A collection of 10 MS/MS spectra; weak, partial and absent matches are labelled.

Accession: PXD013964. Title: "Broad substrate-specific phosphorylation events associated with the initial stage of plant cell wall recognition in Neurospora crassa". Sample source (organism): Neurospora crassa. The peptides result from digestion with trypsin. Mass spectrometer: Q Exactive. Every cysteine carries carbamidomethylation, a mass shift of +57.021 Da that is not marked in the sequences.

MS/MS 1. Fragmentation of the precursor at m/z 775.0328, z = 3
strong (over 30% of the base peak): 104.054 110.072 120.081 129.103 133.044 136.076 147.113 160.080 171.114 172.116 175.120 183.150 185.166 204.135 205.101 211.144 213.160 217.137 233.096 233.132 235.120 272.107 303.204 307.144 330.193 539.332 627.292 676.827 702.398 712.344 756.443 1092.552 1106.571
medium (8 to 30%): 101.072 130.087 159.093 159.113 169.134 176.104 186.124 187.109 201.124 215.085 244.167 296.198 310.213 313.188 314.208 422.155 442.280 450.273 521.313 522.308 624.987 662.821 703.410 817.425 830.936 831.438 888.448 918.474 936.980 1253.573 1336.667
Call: MTGCPN[+0.9840]GCARPWLAEVAFVGK with an M+1 precursor
Estimated probability: 90%
Not ruled out: none found
Molecular formula: C101H156N28O29S3; Residues the ladder does not order: M1-T2, G3-C4, G7-V16
Assigned peaks:
104.054 → imm(M)
120.081 → imm(F)
129.103 → y1-H2O
130.087 → y1-NH3
133.044 → imm(C(cam))
147.113 → y1
159.093 → imm(W)
186.124 → y2-H2O
187.109 → y2-NH3
204.135 → y2
205.101 → a2
215.085 → b2-H2O
233.096 → b2
272.107 → b3-H2O
303.204 → y3
450.273 → y4
521.313 → y5
830.936 → y15 2+
831.438 → y15 2+ isotope
888.448 → y16 2+
936.980 → y17 2+

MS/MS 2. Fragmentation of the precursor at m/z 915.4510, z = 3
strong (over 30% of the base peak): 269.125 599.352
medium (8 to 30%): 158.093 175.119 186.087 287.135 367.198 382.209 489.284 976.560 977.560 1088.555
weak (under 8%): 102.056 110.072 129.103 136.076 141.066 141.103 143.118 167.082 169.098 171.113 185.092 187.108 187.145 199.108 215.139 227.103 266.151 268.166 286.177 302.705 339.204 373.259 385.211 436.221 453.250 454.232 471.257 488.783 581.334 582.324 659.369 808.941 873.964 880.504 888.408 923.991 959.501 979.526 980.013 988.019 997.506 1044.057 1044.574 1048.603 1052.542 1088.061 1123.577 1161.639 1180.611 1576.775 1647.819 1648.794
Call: NATLAAEQTEGLERPPS[+79.9663]AIDPEVVR with an M+1 precursor
Estimated probability: 99%
Not ruled out: none found
Molecular formula: C113H188N33O44P; Residues the ladder does not order: N1-A2, L4-A5, A6-D20, P21-E22
Assigned peaks:
102.056 → imm(E)
143.118 → int(GL-CO)
158.093 → a2
171.113 → int(GL)
175.119 → y1
186.087 → b2
187.145 → int(TL-CO)
199.108 → int(PE-CO)
215.139 → int(TL)
227.103 → int(PE)
268.166 → int(ATL-H2O)
269.125 → b3-H2O
286.177 → int(ATL)
287.135 → b3
373.259 → y3
382.209 → b4-H2O
385.211 → int(LAAE)
453.250 → b5-H2O
454.232 → b5-NH3
471.257 → b5
582.324 → y5-NH3
599.352 → y5
659.369 → y12-H3PO4 2+
808.941 → y15-H3PO4 2+
923.991 → y17-H3PO4 2+
988.019 → y18-H3PO4 2+
1052.542 → y19-H3PO4 2+
1088.061 → y20-H3PO4 2+
1088.555 → y20-H3PO4 2+ isotope
1123.577 → y21-H3PO4 2+

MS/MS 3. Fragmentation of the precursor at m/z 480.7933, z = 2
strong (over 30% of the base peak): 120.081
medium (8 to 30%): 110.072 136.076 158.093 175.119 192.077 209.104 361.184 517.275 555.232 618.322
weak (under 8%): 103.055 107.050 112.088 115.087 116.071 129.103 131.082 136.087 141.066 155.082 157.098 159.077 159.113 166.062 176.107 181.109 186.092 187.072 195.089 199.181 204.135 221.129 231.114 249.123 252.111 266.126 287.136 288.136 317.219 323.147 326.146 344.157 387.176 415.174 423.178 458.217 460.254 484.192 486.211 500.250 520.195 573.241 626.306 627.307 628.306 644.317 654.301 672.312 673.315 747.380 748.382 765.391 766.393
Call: no peptide assigned

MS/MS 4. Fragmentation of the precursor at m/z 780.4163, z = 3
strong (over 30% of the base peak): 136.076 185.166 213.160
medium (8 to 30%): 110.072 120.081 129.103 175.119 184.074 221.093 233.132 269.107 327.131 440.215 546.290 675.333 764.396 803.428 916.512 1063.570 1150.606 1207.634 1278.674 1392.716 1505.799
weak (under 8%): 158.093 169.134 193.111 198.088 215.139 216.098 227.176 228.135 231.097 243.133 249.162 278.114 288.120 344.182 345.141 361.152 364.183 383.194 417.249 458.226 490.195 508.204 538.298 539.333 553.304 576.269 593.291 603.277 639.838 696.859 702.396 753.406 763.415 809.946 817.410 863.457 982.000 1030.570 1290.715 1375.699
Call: VIYGGTELLNAGSFIKEELER with an M+1 precursor
Estimated probability: 99%
Not ruled out: none found
Molecular formula: C105H168N26O34; Residues the ladder does not order: V1-I2, Y3-E7, S13-F14, L19-E20
Assigned peaks:
120.081 → imm(F)
136.076 → imm(Y)
158.093 → y1-NH3
175.119 → y1
185.166 → a2
198.088 → int(GGT-H2O)
213.160 → b2
215.139 → int(EL-CO)
216.098 → int(GGT)
221.093 → int(YG)
227.176 → int(LL)
228.135 → int(LN)
231.097 → int(TE)
243.133 → int(EL)
278.114 → int(YGG)
288.120 → int(GTE)
344.182 → int(TEL)
345.141 → int(GGTE)
417.249 → y3
546.290 → y4
639.838 → y11 2+
675.333 → y5
696.859 → y12 2+
753.406 → y13 2+
803.428 → y6
809.946 → y14 2+
916.512 → y7
1150.606 → y9
1207.634 → y10
1278.674 → y11
1375.699 → y12-NH3
1392.716 → y12
1505.799 → y13

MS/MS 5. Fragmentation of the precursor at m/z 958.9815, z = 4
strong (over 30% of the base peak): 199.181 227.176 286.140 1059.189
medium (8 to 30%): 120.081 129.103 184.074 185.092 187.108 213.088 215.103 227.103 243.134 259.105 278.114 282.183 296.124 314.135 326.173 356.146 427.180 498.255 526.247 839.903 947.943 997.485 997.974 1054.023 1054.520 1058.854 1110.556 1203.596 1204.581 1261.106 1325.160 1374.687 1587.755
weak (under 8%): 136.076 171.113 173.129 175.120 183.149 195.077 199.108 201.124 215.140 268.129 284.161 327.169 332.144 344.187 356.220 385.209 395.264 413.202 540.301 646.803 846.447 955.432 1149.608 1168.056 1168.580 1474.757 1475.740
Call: LIETTVPEEAVKDADILVTDTWVSMGQEAETQRR with an M+2 precursor
Estimated probability: 90%
Not ruled out: none found
Molecular formula: C164H268N44O59S; Residues the ladder does not order: T4-V6, P7-A10, T19-D20, T21-V23, S24-R33
Assigned peaks:
175.120 → y1
199.181 → a2
227.176 → b2
314.135 → int(ETT-H2O)
326.173 → int(VPE)
332.144 → int(ETT)
356.146 → int(PEE)
356.220 → b3
540.301 → b5-H2O
646.803 → y11 2+
839.903 → y14 2+
947.943 → y16 2+
997.485 → y17 2+
1054.023 → y18 2+
1054.520 → y18 2+ isotope
1058.854 → y28 3+
1059.189 → y28 3+ isotope
1110.556 → y19 2+
1168.056 → y20 2+
1203.596 → y21 2+
1261.106 → y22 2+
1325.160 → y23 2+
1374.687 → y24 2+
1587.755 → y28 2+

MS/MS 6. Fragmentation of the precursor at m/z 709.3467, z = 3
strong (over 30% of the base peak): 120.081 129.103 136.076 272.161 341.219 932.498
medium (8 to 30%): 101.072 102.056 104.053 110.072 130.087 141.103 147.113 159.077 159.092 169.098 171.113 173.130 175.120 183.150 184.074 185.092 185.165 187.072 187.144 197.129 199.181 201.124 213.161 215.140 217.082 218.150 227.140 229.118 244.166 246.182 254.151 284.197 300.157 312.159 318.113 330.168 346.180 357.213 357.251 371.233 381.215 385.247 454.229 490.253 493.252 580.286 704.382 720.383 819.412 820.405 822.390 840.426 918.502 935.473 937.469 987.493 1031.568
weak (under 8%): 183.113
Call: LPDAAVTEASAYLNQSFGNR with an M+2 precursor
Estimated probability: 80%
Not ruled out: none found
Assigned peaks:
101.072 → imm(Q)
102.056 → imm(E)
120.081 → imm(F)
136.076 → imm(Y)
175.120 → y1
183.150 → a2
346.180 → y3
493.252 → y4
580.286 → y5
822.390 → y7
935.473 → y8
937.469 → b10-H2O

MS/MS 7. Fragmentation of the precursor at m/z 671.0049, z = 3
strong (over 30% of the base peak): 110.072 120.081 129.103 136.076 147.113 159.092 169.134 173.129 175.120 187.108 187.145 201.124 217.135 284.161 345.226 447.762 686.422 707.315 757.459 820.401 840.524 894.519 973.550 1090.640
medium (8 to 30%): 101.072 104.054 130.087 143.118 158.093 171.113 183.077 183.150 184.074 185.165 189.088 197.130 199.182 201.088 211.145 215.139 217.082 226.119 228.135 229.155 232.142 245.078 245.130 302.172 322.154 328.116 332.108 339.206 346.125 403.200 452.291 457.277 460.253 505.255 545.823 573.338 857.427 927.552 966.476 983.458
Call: GGLSEDETMPVHALIDIGR with an M+1 precursor
Estimated probability: 99%
Not ruled out: none found
Molecular formula: C85H140N24O30S; Residues the ladder does not order: G1-L3, S4-M9, P10-V11
Assigned peaks:
104.054 → imm(M)
110.072 → imm(H)
158.093 → y1-NH3
175.120 → y1
228.135 → b3
232.142 → y2
328.116 → int(DET-H2O)
332.108 → int(SED)
345.226 → y3
346.125 → int(DET)
447.762 → y8 2+
460.253 → y4
545.823 → y10 2+
573.338 → y5
686.422 → y6
757.459 → y7
894.519 → y8
1090.640 → y10

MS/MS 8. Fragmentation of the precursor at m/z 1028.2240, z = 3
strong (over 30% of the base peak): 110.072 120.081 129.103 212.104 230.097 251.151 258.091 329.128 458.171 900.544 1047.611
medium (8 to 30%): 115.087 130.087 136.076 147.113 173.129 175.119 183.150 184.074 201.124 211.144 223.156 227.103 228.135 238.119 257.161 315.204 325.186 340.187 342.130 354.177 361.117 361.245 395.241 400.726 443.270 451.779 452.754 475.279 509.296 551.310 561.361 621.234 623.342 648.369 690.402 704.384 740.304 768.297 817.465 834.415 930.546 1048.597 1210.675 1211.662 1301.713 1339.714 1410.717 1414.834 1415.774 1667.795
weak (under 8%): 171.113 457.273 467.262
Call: HLKNPNIISLGGGLPCAEYFPIESITLK with an M+1 precursor
Estimated probability: 99%
Not ruled out: none found
Molecular formula: C141H225N35O40S; Residues the ladder does not order: H1-L2, K3-N6, L10-L14, P15-A17, P21-I22, S24-I25, T26-L27
Assigned peaks:
110.072 → imm(H)
120.081 → imm(F)
129.103 → y1-H2O
130.087 → y1-NH3
136.076 → imm(Y)
147.113 → y1
171.113 → int(LG)
173.129 → int(IS-CO)
183.150 → int(LP-CO)
201.124 → int(IS)
211.144 → int(LP)
212.104 → int(NP)
223.156 → a2
228.135 → int(NI)
230.097 → int(PC-CO)
251.151 → b2
258.091 → int(PC)
325.186 → int(PNI)
329.128 → int(PCA)
340.187 → int(PIE)
361.117 → int(CAE)
361.245 → y3
400.726 → b7-NH3 2+
457.273 → b8-NH3 2+
458.171 → int(PCAE)
475.279 → b4-H2O
509.296 → b9 2+
561.361 → y5
621.234 → int(PCAEY)
690.402 → y6
704.384 → b6
817.465 → b7
834.415 → y14 2+
900.544 → y8
930.546 → b8
1047.611 → y9
1210.675 → y10
1339.714 → y11
1414.834 → b14

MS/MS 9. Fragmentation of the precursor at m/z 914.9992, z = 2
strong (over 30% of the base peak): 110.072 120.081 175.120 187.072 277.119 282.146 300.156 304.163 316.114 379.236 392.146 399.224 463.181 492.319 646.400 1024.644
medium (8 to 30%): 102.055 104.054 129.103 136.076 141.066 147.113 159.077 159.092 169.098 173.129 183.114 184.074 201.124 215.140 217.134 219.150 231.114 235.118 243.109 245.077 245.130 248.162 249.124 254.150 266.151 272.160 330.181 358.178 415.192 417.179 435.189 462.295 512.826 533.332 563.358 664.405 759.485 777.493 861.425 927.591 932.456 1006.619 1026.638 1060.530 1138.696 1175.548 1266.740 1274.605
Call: ADEFVGANPPALLATITK with an M+1 precursor
Estimated probability: 99%
Not ruled out: none found
Molecular formula: C83H134N20O26; Residues the ladder does not order: A1-D2, G6-A7, P10-L13, T15-I16
Assigned peaks:
102.055 → imm(E)
120.081 → imm(F)
129.103 → y1-H2O
147.113 → y1
159.077 → a2
187.072 → b2
243.109 → int(GAN)
248.162 → y2
266.151 → int(PPA)
316.114 → b3
379.236 → int(PPAL)
392.146 → int(DEF)
435.189 → a4
462.295 → y4
463.181 → b4
492.319 → int(PPALL)
512.826 → y10 2+
533.332 → y5
563.358 → int(PPALLA)
927.591 → y9
1006.619 → y10-H2O
1024.644 → y10
1138.696 → y11
1266.740 → y13

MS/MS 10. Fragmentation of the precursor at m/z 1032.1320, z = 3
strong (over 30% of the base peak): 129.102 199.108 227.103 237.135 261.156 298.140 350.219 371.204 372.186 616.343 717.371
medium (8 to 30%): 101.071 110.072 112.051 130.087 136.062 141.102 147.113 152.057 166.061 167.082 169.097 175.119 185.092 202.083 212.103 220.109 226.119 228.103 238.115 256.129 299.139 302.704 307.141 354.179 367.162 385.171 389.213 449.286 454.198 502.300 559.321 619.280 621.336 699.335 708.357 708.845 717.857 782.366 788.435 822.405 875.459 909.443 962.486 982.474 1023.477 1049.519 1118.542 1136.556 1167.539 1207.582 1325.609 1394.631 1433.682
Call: VHLVGDSNSNSGSAS[+79.9663]PAPEASSSSATGGIQNK with an M+1 precursor
Estimated probability: 95%
Not ruled out: none found
Molecular formula: C121H198N39O54P; Residues the ladder does not order: V1-H2, G5-D6, S7-N8, S11-G12, S13-A14, S15-A17, P18-E19, A25-T26
Assigned peaks:
101.071 → imm(Q)
110.072 → imm(H)
129.102 → y1-H2O
130.087 → y1-NH3
141.102 → int(PA-CO)
147.113 → y1
169.097 → int(PA)
199.108 → int(PE-CO)
202.083 → int(SN)
227.103 → int(PE)
237.135 → b2
261.156 → y2
298.140 → int(APE)
350.219 → b3
371.204 → y3-H2O
372.186 → y3-NH3
385.171 → int(PEAS)
389.213 → y3
449.286 → b4
502.300 → y4
559.321 → y5
616.343 → y6
619.280 → b13-NH3 2+
621.336 → b6
788.435 → y8
822.405 → b8
875.459 → y9
909.443 → b9
962.486 → y10
1023.477 → b10
1049.519 → y11
1118.542 → y12-H2O
1136.556 → y12
1167.539 → b12
1207.582 → y13
1325.609 → b14
1394.631 → b15-H3PO4
1433.682 → y15